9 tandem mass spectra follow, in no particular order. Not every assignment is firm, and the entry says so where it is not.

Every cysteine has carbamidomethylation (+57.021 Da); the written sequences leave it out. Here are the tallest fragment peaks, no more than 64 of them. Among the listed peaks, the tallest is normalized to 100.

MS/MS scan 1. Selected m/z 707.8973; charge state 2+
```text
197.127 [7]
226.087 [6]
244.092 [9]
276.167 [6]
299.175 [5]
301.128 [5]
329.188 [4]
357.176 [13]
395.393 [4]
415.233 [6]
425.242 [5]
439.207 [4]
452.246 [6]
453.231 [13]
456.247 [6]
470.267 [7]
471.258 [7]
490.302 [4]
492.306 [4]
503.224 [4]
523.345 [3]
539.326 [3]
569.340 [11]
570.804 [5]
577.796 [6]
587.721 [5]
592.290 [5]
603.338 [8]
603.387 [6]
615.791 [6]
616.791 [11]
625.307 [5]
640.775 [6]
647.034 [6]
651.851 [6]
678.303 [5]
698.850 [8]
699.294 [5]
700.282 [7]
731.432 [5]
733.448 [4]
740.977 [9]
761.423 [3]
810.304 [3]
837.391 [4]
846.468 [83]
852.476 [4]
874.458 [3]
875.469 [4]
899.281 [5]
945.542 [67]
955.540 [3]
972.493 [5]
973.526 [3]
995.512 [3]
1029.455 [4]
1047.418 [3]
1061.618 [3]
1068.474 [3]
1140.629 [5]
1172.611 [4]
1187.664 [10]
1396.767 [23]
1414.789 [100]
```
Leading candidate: LNEIVDQIK[hydroxyisobutyryl]TR (0.90)
Cleavages seen: 8 of 10
Measured neutral mass: 1413.780 Da
Ions assigned:
mz,ion
276.167,y(2)
490.302,y(3)
603.387,y(4)
731.432,y(5)
846.468,y(6)
945.542,y(7)
1187.664,y(9)
357.176,b(3)
470.267,b(4)
569.340,b(5)
452.246,b(4)-H2O
453.231,b(4)-NH3
329.188,a(3)
1414.789,p
456.247,int. NEIV

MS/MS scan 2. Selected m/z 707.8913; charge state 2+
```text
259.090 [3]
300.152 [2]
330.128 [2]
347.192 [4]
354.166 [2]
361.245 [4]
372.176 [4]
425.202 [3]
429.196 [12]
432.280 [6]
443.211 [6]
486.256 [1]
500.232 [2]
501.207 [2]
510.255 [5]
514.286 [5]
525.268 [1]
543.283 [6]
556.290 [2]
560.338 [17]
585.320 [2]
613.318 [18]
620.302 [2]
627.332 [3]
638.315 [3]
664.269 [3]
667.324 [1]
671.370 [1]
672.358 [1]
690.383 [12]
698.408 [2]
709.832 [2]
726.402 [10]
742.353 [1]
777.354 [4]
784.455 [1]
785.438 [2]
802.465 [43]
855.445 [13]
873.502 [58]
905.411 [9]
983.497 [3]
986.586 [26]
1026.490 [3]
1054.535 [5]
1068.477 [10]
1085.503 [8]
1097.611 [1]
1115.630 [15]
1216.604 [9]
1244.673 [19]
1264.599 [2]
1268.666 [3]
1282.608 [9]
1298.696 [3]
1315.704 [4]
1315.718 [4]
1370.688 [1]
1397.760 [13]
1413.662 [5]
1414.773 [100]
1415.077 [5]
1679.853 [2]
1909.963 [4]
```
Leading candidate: VAEELALEQAK[hydroxyisobutyryl]K (0.90)
Cleavages seen: 11 of 11
Measured neutral mass: 1413.768 Da
Ions assigned:
mz,ion
361.245,y(2)
432.280,y(3)
560.338,y(4)
802.465,y(6)
873.502,y(7)
986.586,y(8)
1115.630,y(9)
1244.673,y(10)
1315.704,y(11)
300.152,b(3)
429.196,b(4)
613.318,b(6)
726.402,b(7)
855.445,b(8)
983.497,b(9)
1054.535,b(10)
1268.666,b(11)
671.370,y(5)-H2O
672.358,y(5)-NH3
784.455,y(6)-H2O
785.438,y(6)-NH3
1097.611,y(9)-H2O
1298.696,y(11)-NH3
585.320,a(6)
698.408,a(7)
1414.773,p
259.090,int. EE
330.128,int. AEE
354.166,int. EEL-H2O
372.176,int. EEL
443.211,int. AEEL

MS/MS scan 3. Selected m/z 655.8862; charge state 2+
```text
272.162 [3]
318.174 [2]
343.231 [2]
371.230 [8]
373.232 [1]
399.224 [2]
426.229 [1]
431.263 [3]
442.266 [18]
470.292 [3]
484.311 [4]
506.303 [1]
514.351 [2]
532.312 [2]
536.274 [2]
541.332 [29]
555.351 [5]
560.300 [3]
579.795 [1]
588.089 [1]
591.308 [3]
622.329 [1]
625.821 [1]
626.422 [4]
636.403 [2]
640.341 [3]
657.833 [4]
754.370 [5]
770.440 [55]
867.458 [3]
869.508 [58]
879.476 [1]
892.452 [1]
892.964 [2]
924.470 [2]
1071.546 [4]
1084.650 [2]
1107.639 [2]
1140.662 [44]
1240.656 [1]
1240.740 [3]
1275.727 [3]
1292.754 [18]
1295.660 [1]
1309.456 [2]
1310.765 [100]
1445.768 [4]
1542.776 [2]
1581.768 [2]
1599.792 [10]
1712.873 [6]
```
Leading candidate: AVGK[hydroxyisobutyryl]VIPELNGK (0.90)
Cleavages seen: 7 of 11
Measured neutral mass: 1309.758 Da
Ions assigned:
mz,ion
318.174,y(3)
431.263,y(4)
560.300,y(5)
770.440,y(7)
869.508,y(8)
1140.662,y(10)
442.266,b(4)
541.332,b(5)
1107.639,b(10)
636.403,b(6)-H2O
1310.765,p
272.162,int. GK[hydroxyisobutyryl]
371.230,int. VGK[hydroxyisobutyryl]
484.311,int. GK[hydroxyisobutyryl]VI

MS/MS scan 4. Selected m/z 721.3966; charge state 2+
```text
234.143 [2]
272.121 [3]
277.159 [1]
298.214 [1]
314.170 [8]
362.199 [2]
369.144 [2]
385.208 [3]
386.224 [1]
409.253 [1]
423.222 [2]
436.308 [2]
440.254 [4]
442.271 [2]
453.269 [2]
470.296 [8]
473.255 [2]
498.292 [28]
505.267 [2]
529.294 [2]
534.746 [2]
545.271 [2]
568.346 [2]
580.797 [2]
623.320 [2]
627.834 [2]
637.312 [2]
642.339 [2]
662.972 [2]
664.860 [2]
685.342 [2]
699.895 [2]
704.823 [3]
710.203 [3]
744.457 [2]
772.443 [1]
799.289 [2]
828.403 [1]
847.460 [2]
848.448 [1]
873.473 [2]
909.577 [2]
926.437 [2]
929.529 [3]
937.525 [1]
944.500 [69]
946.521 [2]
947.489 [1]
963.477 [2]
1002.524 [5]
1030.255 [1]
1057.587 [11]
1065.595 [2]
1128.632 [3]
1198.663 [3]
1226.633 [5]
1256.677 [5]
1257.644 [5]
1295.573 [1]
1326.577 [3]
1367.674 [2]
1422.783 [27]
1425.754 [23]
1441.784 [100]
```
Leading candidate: LAEALPK[hydroxyisobutyryl]QSVDGK (0.75) / LAEALPKQSVDGK[hydroxyisobutyryl] (0.10)
The peaks do not settle the modification site.
Measured neutral mass: 1440.779 Da
Ions assigned, assuming the first:
mz,ion
505.267,y(5)
847.460,y(7)
944.500,y(8)
1057.587,y(9)
529.294,y(9)++
1128.632,y(10)
1257.644,y(11)
664.860,y(12)++
314.170,b(3)
385.208,b(4)
498.292,b(5)
937.525,b(8)
470.296,a(5)
1441.784,p

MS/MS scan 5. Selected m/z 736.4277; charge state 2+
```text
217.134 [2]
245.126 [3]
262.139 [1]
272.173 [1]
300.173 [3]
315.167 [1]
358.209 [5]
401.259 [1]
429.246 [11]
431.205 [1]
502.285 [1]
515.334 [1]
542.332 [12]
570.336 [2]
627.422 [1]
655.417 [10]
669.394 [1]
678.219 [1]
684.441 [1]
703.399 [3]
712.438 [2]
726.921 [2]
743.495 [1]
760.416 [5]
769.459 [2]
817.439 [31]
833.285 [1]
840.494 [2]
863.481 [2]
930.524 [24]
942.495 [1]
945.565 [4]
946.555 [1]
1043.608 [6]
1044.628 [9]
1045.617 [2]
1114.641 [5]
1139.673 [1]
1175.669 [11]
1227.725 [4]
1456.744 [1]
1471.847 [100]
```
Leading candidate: PFLAILGGAK[Lactyl]VADK (0.90)
Cleavages seen: 10 of 13
Measured neutral mass: 1470.841 Da
Ions assigned:
mz,ion
262.139,y(2)
703.399,y(6)
760.416,y(7)
817.439,y(8)
930.524,y(9)
1043.608,y(10)
1114.641,y(11)
1227.725,y(12)
245.126,b(2)
358.209,b(3)
429.246,b(4)
542.332,b(5)
655.417,b(6)
712.438,b(7)
769.459,b(8)
840.494,b(9)
1139.673,b(11)
570.336,b(11)++
315.167,y(3)-H2O
217.134,a(2)
627.422,a(6)
684.441,a(7)
1471.847,p

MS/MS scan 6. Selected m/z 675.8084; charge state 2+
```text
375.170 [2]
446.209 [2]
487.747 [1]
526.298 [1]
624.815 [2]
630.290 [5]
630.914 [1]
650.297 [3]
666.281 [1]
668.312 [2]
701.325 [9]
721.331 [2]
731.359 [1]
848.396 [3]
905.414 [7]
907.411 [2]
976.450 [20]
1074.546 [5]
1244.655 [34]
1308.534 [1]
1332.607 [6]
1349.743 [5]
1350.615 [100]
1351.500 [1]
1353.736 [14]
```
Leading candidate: CK[hydroxyisobutyryl]AGFAGDDAPR (0.40) / none of these (0.60)
Measured neutral mass: 1349.602 Da
Ions assigned:
mz,ion
630.290,y(6)
701.325,y(7)
848.396,y(8)
905.414,y(9)
976.450,y(10)
375.170,b(2)
446.209,b(3)
650.297,b(5)
721.331,b(6)
1350.615,p

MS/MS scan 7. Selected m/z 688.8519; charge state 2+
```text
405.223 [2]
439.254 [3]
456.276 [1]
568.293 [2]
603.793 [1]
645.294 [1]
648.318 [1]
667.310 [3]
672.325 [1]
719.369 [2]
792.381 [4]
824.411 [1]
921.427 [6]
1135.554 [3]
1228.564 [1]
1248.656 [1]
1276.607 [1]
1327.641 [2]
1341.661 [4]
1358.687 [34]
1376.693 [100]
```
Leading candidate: QLK[hydroxyisobutyryl]EQQMVMR (0.40) / none of these (0.60)
Measured neutral mass: 1375.689 Da
Ions assigned:
mz,ion
405.223,y(3)
792.381,y(6)
921.427,y(7)
1135.554,y(8)
568.293,y(8)++
1248.656,y(9)
456.276,b(3)
439.254,b(3)-NH3
824.411,b(6)-NH3
1376.693,p

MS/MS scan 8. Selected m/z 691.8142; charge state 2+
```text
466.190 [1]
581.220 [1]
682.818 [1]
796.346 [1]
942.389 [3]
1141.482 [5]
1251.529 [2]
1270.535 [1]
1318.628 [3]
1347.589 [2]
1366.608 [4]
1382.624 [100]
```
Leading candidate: LQAQM[Oxidation]K[hydroxyisobutyryl]DCMR (0.40) / none of these (0.60)
Measured neutral mass: 1381.614 Da
Ions assigned:
mz,ion
466.190,y(3)
581.220,y(4)
942.389,y(6)
1141.482,y(8)
1251.529,y(9)-H2O
682.818,p-H2O++
1382.624,p

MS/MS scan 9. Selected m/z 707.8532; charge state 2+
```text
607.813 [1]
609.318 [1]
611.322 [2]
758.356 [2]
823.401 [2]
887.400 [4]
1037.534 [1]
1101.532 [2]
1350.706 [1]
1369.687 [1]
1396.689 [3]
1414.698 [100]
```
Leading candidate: AEIK[hydroxyisobutyryl]EM[Oxidation]GEIHR (0.40) / none of these (0.60)
Measured neutral mass: 1413.692 Da
Ions assigned:
mz,ion
611.322,y(5)
758.356,y(6)
887.400,y(7)
1101.532,y(8)
607.813,y(9)++
823.401,y(7)-CH4SO
1037.534,y(8)-CH4SO
1414.698,p

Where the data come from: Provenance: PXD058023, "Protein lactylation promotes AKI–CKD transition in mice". Species sampled: Mus musculus. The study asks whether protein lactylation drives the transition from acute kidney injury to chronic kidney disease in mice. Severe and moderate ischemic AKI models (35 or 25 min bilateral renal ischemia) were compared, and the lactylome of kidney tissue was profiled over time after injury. Proteolysis: trypsin. Mass spectrometer: timsTOF Pro. Fragments with a clear isotope pattern were recalculated as singly charged ions.